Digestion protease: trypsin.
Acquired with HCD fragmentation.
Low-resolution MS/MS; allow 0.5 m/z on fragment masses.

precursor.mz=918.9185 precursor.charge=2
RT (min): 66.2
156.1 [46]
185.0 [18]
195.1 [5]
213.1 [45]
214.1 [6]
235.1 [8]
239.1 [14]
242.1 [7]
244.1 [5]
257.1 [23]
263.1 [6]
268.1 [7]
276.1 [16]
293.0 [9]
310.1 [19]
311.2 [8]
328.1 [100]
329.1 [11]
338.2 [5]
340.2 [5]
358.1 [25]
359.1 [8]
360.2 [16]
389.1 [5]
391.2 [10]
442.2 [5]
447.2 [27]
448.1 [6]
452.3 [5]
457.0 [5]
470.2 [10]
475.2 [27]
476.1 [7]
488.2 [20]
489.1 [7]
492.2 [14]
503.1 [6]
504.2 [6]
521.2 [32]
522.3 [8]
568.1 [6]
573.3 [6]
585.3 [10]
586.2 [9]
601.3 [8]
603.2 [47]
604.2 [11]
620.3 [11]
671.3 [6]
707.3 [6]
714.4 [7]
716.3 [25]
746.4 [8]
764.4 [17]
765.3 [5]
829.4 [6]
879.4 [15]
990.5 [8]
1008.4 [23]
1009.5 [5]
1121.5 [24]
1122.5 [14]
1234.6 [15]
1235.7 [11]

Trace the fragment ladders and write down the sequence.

The precursor sits at m/z 918.9185 with charge 2+, so the neutral mass is 1835.822 Da.

The y-ion series, read from the C-terminus, with a start of 19.018 (water plus a proton):
y1 156.1: +137.1 = H
y2 257.1: +101.0 = T
y3 358.1: +101.0 = T
y4 521.2: +163.1 = Y
y5 620.3: +99.1 = V
y6 707.3: +87.0 = S
y7 764.4: +57.1 = G
y8 879.4: +115.0 = D
y9 1008.4: +129.0 = E
y10 1121.5: +113.1 = L/I
y11 1234.6: +113.1 = L/I
From the last y ion to the intact peptide (MH+): 602.2 = an open gap

Start at 1.007 (a proton) and follow the b series from the N-terminus:
b2 213.1: +212.1 = a gap that fits D + P, or L/I + V (order open)
b3 328.1: +115.0 = D
b4 475.2: +147.1 = F
b5 603.2: +128.0 = K/Q
b6 716.3: +113.1 = L/I
b7 829.4: +113.1 = L/I

Sequence with mass gaps: <gap 212.1>DF(K/Q)LLEDGSVYTTH. I and L are not distinguished.

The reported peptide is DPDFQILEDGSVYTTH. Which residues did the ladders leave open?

DP weighs 212.080, for the gap of 212.1.
Calculated mass 1835.821 Da; observed 1835.822 Da.

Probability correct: 0.99
Peak labels:
| m/z | ion |
|---|---|
| 156.1 | y1 |
| 185.0 | a2 |
| 195.1 | b2-H2O |
| 213.1 | b2 |
| 239.1 | y2-H2O |
| 257.1 | y2 |
| 310.1 | b3-H2O |
| 328.1 | b3 |
| 340.2 | y3-H2O |
| 358.1 | y3 |
| 359.1 | y3 M+1 |
| 447.2 | a4 |
| 457.0 | b4-H2O |
| 475.2 | b4 |
| 476.1 | b4 M+1 |
| 521.2 | y4 |
| 522.3 | y4 M+1 |
| 585.3 | b5-H2O |
| 603.2 | b5 |
| 604.2 | b5 M+1 |
| 620.3 | y5 |
| 707.3 | y6 |
| 716.3 | b6 |
| 764.4 | y7 |
| 765.3 | y7 M+1 |
| 829.4 | b7 |
| 879.4 | y8 |
| 990.5 | y9-H2O |
| 1008.4 | y9 |
| 1009.5 | y9 M+1 |
| 1121.5 | y10 |
| 1122.5 | y10 M+1 |
| 1234.6 | y11 |
| 1235.7 | y11 M+1 |